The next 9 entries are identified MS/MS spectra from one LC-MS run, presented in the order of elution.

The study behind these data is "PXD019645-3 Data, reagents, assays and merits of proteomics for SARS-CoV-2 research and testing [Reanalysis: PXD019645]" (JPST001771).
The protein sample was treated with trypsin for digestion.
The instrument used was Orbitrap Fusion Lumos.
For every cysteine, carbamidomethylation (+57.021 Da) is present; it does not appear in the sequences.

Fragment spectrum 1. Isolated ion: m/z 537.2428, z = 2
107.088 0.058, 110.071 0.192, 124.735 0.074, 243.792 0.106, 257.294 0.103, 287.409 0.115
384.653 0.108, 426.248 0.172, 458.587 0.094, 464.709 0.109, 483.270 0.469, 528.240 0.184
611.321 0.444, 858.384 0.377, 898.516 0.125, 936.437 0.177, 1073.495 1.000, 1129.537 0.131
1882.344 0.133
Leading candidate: AGSSCQGPGPR
Certainty: 0.90
Also possible: none found
Chemical formula: C41H68N16O16S; Cleavages seen: 4 of 10
Identified fragments:
y4 426.248
y9-NH3++ 464.709
y5 483.270
prec-H2O++ 528.240
y6 611.321
y8 858.384

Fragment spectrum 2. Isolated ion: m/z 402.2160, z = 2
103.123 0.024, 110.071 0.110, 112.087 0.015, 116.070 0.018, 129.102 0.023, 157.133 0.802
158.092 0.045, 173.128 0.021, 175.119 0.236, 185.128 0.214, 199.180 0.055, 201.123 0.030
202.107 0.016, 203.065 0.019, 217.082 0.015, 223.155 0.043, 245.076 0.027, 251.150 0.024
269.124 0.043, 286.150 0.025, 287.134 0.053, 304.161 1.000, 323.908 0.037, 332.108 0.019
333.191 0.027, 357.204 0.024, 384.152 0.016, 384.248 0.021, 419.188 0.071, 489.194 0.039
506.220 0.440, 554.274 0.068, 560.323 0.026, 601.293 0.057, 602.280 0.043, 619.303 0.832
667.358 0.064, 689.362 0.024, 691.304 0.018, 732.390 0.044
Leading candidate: ALLSDER
Certainty: 0.99
Also possible: none found
Chemical formula: C33H58N10O13; Cleavages seen: 6 of 6
Identified fragments:
immonium R-NH3 112.087
a2 157.133
y1-NH3 158.092
int LS-CO 173.128
y1 175.119
b2 185.128
int LS 201.123
int SD 203.065
int DE-CO 217.082
int DE 245.076
y2-H2O 286.150
y2-NH3 287.134
y2 304.161
int SDE 332.108
y3 419.188
y4-NH3 489.194
y4 506.220
y5-H2O 601.293
y5-NH3 602.280
y5 619.303
y6 732.390

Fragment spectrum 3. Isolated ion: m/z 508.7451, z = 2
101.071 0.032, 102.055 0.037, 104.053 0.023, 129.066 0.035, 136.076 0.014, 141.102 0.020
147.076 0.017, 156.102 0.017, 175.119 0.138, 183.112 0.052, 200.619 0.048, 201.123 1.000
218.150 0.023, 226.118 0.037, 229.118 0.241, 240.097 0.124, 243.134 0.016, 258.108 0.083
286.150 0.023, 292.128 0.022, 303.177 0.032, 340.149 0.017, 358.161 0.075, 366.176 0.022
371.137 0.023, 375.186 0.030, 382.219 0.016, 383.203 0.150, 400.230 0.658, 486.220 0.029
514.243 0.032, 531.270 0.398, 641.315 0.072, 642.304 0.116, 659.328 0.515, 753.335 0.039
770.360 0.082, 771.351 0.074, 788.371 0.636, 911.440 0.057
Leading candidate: DLEQMPQR
Certainty: 0.99
Also possible: none found
Chemical formula: C41H69N13O15S; Cleavages seen: 6 of 7
Identified fragments:
immonium Q 101.071
immonium E 102.055
immonium M 104.053
y1 175.119
a2 201.123
int PQ 226.118
b2 229.118
int EQ-H2O 240.097
int LE 243.134
int EQ 258.108
y2-NH3 286.150
y2 303.177
b3-H2O 340.149
b3 358.161
y3-H2O 382.219
y3-NH3 383.203
y3 400.230
b4 486.220
y4-NH3 514.243
y4 531.270
y5-NH3 642.304
y5 659.328
y6-H2O 770.360
y6-NH3 771.351
y6 788.371

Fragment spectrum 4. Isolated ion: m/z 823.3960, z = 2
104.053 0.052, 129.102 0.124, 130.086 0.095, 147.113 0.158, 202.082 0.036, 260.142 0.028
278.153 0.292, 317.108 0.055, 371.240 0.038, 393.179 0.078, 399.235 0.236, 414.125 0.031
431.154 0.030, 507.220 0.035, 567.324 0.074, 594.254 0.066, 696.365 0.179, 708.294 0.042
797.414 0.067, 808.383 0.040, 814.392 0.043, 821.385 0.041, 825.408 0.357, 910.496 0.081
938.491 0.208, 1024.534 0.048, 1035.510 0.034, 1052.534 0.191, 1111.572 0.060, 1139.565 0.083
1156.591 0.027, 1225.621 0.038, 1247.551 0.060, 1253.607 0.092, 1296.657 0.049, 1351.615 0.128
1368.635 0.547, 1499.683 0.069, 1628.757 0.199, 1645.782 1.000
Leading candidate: RIEPAEELNSNDMK
Certainty: 0.99
Also possible: none found
Chemical formula: C67H112N20O26S; Cleavages seen: 10 of 13
Identified fragments:
immonium M 104.053
y1-H2O 129.102
y1-NH3 130.086
y1 147.113
int NS 202.082
y2-H2O 260.142
y2 278.153
int SND 317.108
a3 371.240
y3 393.179
b3 399.235
int NSND 431.154
y4 507.220
b5 567.324
y5 594.254
b6 696.365
y6 708.294
a7 797.414
b7-NH3 808.383
prec-H2O++ 814.392
y7 821.385
b7 825.408
a8 910.496
b8 938.491
a9 1024.534
b9-NH3 1035.510
b9 1052.534
a10 1111.572
b10 1139.565
a11 1225.621
y11 1247.551
b11 1253.607
b12-NH3 1351.615
b12 1368.635
b13 1499.683
prec 1645.782

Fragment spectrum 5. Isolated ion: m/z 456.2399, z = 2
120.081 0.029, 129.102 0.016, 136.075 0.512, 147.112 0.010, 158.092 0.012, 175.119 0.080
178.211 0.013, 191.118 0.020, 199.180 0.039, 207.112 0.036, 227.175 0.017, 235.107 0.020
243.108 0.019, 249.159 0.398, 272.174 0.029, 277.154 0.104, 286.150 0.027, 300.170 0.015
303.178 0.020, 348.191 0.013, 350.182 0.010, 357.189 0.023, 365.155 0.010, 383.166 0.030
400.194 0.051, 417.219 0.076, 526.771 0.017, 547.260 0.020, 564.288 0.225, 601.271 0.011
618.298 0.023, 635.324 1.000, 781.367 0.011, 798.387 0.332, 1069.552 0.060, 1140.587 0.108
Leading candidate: LYAFNQR
Certainty: 0.99
Also possible: none found
Chemical formula: C42H62N12O11; Cleavages seen: 6 of 6
Identified fragments:
immonium F 120.081
immonium Y 136.075
y1-NH3 158.092
y1 175.119
int YA-CO 207.112
int YA 235.107
int NQ 243.108
a2 249.159
b2 277.154
y2-NH3 286.150
y2 303.178
b3 348.191
y3-NH3 400.194
y3 417.219
y4-NH3 547.260
y4 564.288
y5-NH3 618.298
y5 635.324
y6-NH3 781.367
y6 798.387

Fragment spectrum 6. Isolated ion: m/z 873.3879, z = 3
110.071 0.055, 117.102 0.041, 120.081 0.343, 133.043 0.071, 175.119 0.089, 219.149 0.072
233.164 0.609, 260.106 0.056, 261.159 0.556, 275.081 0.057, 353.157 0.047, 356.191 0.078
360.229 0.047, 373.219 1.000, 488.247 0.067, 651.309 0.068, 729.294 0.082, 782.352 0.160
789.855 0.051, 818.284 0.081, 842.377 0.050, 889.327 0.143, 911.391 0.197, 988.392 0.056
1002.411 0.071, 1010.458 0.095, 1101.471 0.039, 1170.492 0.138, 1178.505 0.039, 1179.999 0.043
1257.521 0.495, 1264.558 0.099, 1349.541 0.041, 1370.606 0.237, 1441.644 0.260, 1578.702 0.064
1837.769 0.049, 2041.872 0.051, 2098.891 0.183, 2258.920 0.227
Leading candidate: LFVCGGFDGSHAISCVEMYDPTR
Certainty: 0.99
Also possible: none found
Chemical formula: C113H168N30O36S3; Cleavages seen: 17 of 22
Identified fragments:
immonium H 110.071
immonium F 120.081
immonium C(cam) 133.043
y1 175.119
a2 233.164
int VC 260.106
b2 261.159
int CGG 275.081
int GSHA 353.157
y3-NH3 356.191
b3 360.229
y3 373.219
y4 488.247
y5 651.309
y6 782.352
y13++ 789.855
y7 911.391
y8 1010.458
y9 1170.492
y10 1257.521
y11 1370.606
y12 1441.644
y13 1578.702
y16 1837.769
y18 2041.872
y19 2098.891
y20 2258.920

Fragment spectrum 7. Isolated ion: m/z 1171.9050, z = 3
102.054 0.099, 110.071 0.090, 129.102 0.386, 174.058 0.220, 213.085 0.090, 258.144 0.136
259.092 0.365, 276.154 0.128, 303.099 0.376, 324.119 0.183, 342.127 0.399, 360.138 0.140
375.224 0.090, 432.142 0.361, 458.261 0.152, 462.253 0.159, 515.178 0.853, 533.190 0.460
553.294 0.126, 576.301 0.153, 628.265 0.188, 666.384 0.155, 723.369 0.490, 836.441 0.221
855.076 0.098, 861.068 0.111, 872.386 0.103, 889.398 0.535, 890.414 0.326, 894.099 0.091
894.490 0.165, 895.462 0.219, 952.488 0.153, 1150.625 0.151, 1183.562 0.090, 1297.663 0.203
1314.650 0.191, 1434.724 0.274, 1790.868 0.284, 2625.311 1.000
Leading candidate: [Acetyl]-MEETIKDPPTSAVLLDHCHFSQVIFNSVEK
Certainty: 0.90
Also possible: none found
Chemical formula: C155H241N39O50S2; Cleavages seen: 14 of 29
Identified fragments:
immonium E 102.054
immonium H 110.071
y1-H2O 129.102
b1 174.058
int DP 213.085
y2-H2O 258.144
int EE 259.092
y2 276.154
b2 303.099
int EET-H2O 342.127
int EET 360.138
y3 375.224
b3 432.142
int TIKD 458.261
y4 462.253
b4-H2O 515.178
b4 533.190
int PPTSAV 553.294
y5 576.301
b5-H2O 628.265
y6 723.369
y7 836.441
b7-NH3 872.386
b7 889.398
y10 1150.625
y11 1297.663
y12 1434.724
y23 2625.311

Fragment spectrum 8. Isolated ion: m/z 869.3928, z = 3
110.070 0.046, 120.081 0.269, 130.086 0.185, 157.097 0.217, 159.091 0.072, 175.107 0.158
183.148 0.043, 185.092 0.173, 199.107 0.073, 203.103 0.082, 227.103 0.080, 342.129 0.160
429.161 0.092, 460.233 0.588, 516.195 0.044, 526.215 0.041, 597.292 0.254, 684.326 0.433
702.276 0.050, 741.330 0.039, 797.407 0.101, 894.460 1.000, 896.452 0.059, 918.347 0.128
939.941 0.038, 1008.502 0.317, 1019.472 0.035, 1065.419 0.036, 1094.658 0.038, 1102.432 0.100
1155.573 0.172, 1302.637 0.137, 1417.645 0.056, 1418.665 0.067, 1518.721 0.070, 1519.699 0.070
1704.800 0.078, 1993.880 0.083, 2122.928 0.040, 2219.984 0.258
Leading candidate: TTPSPEDSSWTDFFNPISHPMGR
Certainty: 0.99
Also possible: none found
Chemical formula: C115H164N30O38S; Cleavages seen: 15 of 22
Identified fragments:
immonium H 110.070
immonium F 120.081
immonium W 159.091
a2 175.107
b2-H2O 185.092
int TP 199.107
b2 203.103
int PE 227.103
int PED 342.129
int SPED 429.161
y4 460.233
int PEDSS 516.195
int PSPED 526.215
y5 597.292
y6 684.326
int PEDSSW 702.276
y7 797.407
y8 894.460
y16++ 939.941
y9 1008.502
y10 1155.573
y11 1302.637
y13 1518.721
y14 1704.800
y17 1993.880
y18 2122.928
y19 2219.984

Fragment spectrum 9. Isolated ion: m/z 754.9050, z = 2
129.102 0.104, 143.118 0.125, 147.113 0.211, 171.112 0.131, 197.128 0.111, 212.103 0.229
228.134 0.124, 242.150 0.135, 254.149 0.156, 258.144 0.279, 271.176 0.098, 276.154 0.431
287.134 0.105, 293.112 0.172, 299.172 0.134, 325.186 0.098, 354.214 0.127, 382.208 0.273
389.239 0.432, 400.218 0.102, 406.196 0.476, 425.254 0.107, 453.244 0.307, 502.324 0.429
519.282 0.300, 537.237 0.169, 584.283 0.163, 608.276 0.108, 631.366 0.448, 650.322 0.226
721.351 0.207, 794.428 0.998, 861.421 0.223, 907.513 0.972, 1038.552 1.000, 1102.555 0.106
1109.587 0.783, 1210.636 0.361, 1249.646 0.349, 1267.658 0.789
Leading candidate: AGLGTAMLYELIEK
Certainty: 0.99
Also possible: none found
Chemical formula: C68H113N15O21S; Cleavages seen: 11 of 13
Identified fragments:
y1-H2O 129.102
int GL-CO 143.118
y1 147.113
int GL 171.112
int GLG 228.134
b3 242.150
y2-H2O 258.144
a4 271.176
y2 276.154
int YE 293.112
b4 299.172
b5-H2O 382.208
y3 389.239
b5 400.218
int LYE 406.196
b6-H2O 453.244
y4 502.324
int LYEL 519.282
int MLYE 537.237
b7-H2O 584.283
y5 631.366
y6 794.428
y7 907.513
y8 1038.552
b11-H2O 1102.555
y9 1109.587
y10 1210.636
y11-H2O 1249.646
y11 1267.658